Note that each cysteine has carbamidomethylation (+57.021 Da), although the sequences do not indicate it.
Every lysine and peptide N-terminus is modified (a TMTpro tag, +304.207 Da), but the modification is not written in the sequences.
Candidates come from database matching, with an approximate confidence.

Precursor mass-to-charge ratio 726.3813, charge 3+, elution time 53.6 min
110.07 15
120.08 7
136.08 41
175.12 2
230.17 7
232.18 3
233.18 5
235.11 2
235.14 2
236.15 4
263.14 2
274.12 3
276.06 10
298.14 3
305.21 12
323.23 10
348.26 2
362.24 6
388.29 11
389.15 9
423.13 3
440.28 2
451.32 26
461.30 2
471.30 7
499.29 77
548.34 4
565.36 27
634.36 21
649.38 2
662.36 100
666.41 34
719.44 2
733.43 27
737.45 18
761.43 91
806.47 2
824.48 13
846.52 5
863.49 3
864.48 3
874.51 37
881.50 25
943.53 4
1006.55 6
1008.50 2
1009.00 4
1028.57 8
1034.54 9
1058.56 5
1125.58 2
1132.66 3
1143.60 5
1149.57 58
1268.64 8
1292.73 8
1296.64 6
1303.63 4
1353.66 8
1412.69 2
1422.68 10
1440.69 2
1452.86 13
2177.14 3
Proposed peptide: GHYVLCDFGSATNK
Confidence: 0.99
PTMs: only the fixed ones; Formula: C84[13C]14H151N21[15N]4O28S; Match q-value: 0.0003; Protein: AP2-associated protein kinase 1 (Aak1, P0C1X8); Taxon: Rattus norvegicus; Order not fixed by the main ion series: none
Ions assigned:
- 451.32: y1
- 565.36: y2
- 666.41: y3
- 737.45: y4
- 824.48: y5
- 881.50: y6
- 1028.57: y7
- 1143.60: y8
- 1303.63: y9
- 362.24: b1
- 499.29: b2
- 662.36: b3
- 761.43: b4
- 874.51: b5
- 1034.54: b6
- 1149.57: b7
- 1296.64: b8
- 1353.66: b9
- 1440.69: b10
- 548.34: y2-NH3
- 649.38: y3-NH3
- 719.44: y4-H2O
- 806.47: y5-H2O
- 863.49: y6-H2O
- 864.48: y6-NH3
- 1125.58: y8-H2O
- 1422.68: b10-H2O
- 471.30: a2
- 634.36: a3
- 733.43: a4
- 846.52: a5
- 1006.55: a6
- 1268.64: a8
- 1412.69: a10
- 2177.14: parent
- 235.14: int(YV-CO)
- 263.14: int(YV)
- 274.12: int(LC)
- 276.06: int(CD)
- 389.15: int(LCD)
- 423.13: int(CDF)
- 110.07: imm(H)
- 120.08: imm(F)
- 136.08: imm(Y)
- 305.21: cleaved tag

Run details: The sample was prepared from Rattus norvegicus. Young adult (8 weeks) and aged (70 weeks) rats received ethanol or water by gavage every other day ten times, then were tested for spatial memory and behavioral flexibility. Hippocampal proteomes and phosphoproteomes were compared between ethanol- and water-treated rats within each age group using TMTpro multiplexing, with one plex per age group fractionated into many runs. Experimental condition: material: hippocampus; time: aged (70 weeks old at start); tmt mix: ethanol gavage and water gavage rats; fraction: 18. Proteolysis was carried out with trypsin. These spectra were measured on Q Exactive HF.